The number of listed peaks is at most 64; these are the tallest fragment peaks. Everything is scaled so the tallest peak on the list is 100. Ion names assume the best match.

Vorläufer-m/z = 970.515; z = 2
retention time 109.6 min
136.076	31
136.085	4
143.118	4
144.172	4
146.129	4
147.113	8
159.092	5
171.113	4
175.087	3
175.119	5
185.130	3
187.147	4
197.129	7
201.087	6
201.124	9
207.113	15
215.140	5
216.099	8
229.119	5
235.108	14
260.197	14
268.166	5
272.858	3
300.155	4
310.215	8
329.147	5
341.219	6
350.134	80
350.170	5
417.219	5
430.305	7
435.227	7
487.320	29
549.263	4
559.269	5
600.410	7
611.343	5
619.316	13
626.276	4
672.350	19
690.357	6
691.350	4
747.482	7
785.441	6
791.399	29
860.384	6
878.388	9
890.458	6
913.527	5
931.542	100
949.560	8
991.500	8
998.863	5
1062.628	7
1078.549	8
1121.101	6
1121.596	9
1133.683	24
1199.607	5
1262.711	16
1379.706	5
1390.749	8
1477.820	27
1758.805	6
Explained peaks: 147.113 -> y1 +K; 260.197 -> y2 +L; 430.305 -> y4 +GI; 487.320 -> y5 +G; 600.410 -> y6 +I; 747.482 -> y7 +F; 949.560 -> y8 +W[+15.9949]; 1062.628 -> y9 +L; 1133.683 -> y10 +A; 1262.711 -> y11 +E; 1390.749 -> y12 +Q; 1477.820 -> y13 +S; 235.108 -> b2 +YA; 350.134 -> b3 +D; 878.388 -> b8; 860.384 -> b8-H2O; 207.113 -> a2; 143.118 -> int. IG-CO; 171.113 -> int. IG; 185.130 -> int. AL; 201.087 -> int. EA; 201.124 -> int. LS; 216.099 -> int. SQ; 229.119 -> int. DL; 300.155 -> int. ADL; 329.147 -> int. QEA; 341.219 -> int. IGGI; 136.076 -> Imm-Y; 159.092 -> Imm-W
Peptide matches:
  YADLSQEALW[+15.9949]FIGGILK (prob. 90%)
Modifications: oxidation on W10
Matched intensity: 53%
Cleavages seen: 14 of 16
Protein: Glutamine synthetase (Pden_4462, A1BAI2)
Protein positions: 287-303
Species: Paracoccus denitrificans
Observed mass: 1939.015 Da
Order not fixed by the main ion series: Y1-A2, G14-I15

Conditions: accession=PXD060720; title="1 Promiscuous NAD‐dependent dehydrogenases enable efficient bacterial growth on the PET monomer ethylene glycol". The sample analysed here came from Paracoccus denitrificans SD1. Experimental condition: material: cells. The protease used was trypsin. Which instrument and fragmentation? Orbitrap Exploris 480 and HCD.